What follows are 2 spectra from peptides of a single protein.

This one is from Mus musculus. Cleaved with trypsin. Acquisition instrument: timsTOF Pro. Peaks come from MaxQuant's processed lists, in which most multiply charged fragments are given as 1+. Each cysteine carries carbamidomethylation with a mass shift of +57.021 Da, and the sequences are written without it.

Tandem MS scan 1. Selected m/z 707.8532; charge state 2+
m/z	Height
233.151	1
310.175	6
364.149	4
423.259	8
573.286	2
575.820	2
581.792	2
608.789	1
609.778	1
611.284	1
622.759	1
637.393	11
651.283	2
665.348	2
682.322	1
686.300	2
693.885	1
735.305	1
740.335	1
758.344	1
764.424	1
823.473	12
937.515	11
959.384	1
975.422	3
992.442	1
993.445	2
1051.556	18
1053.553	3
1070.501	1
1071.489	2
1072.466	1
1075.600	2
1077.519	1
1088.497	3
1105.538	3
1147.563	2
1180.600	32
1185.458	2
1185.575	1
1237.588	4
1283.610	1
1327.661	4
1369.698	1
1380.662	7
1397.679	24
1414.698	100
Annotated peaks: 310.18 is y2, 423.26 is y3, 637.39 is y4, 823.47 is y5, 937.52 is y6, 1051.56 is y7, 1180.60 is y8, 1327.66 is y9, 364.15 is b3, 992.44 is b7, 1105.54 is b8, 581.79 is y8-H2O²⁺, 975.42 is b7-NH3, 1088.50 is b8-NH3, 1414.70 is parent, 993.45 is b7 M+1
Sequence: SFENNWK(hib)IYK, highly likely, 90%

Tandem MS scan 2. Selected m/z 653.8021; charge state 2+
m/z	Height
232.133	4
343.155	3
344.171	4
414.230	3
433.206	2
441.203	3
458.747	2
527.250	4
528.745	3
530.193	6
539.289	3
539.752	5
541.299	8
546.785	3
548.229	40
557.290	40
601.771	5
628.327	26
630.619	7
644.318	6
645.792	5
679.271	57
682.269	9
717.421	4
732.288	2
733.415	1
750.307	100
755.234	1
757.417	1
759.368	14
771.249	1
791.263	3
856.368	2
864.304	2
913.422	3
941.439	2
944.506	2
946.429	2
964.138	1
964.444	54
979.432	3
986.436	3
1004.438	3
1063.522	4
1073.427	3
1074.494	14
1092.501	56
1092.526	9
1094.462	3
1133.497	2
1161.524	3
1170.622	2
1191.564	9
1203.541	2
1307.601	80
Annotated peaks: 433.21 is y3, 548.23 is y4, 679.27 is y5, 750.31 is y6, 964.44 is y7, 1092.50 is y8, 1191.56 is y9, 343.16 is b3, 557.29 is b4, 628.33 is b5, 759.37 is b6, 732.29 is y6-H2O, 946.43 is y7-H2O, 1074.49 is y8-H2O, 414.23 is QK(hib)A internal
Sequence: DVQK(hib)AMDEER, highly likely, 90%

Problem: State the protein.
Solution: ATP-dependent 6-phosphofructokinase, liver type (Pfkl, P12382).

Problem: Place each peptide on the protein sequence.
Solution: DVQKAMDEER (357-366), SFENNWKIYK (377-386).

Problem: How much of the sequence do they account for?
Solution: Residue count: 20 covered of 780 total (3%).